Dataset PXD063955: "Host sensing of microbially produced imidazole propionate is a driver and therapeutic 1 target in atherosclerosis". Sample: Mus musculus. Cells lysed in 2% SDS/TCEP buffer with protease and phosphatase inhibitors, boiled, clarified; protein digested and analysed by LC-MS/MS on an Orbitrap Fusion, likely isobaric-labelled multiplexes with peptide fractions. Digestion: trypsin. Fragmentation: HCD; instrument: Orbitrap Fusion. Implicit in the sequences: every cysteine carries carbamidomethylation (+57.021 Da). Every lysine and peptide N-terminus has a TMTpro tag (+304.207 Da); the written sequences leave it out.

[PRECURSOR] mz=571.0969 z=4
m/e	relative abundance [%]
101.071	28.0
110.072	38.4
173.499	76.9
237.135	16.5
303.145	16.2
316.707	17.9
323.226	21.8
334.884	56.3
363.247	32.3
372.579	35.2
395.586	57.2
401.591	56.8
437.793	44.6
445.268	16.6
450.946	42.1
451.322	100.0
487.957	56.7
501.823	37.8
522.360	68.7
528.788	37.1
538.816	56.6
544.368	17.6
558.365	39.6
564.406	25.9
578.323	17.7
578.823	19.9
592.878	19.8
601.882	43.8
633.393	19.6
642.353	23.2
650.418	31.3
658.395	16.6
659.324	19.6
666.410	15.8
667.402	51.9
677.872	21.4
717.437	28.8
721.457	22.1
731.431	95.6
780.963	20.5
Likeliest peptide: KHQISMQVAQAK
Probability correct: 99%
Modified residues: only the fixed ones | Formula: C82[13C]21H176N22[15N]6O26S | Error: +1.2 ppm | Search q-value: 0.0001 | From protein: 1-acyl-sn-glycerol-3-phosphate acyltransferase delta (Agpat4, Q8K4X7) | Protein's organism: Mus musculus | Measured neutral mass: 2280.358 Da | Order not fixed by the main ion series: K1-H2
Annotated peaks:
451.322: y1+
731.431: b7++
522.360: y2+
401.591: b5+++
487.957: b7+++
334.884: b3+++
667.402: b6++
437.793: b2++
601.882: b5++
558.365: b4++
110.072: imm(H)
501.823: b3++
372.579: b4+++
650.418: y3+
101.071: imm(Q)
721.457: y4+
780.963: b8++
592.878: b5-H2O++
633.393: y3-NH3+
658.395: b6-H2O++
445.268: b6+++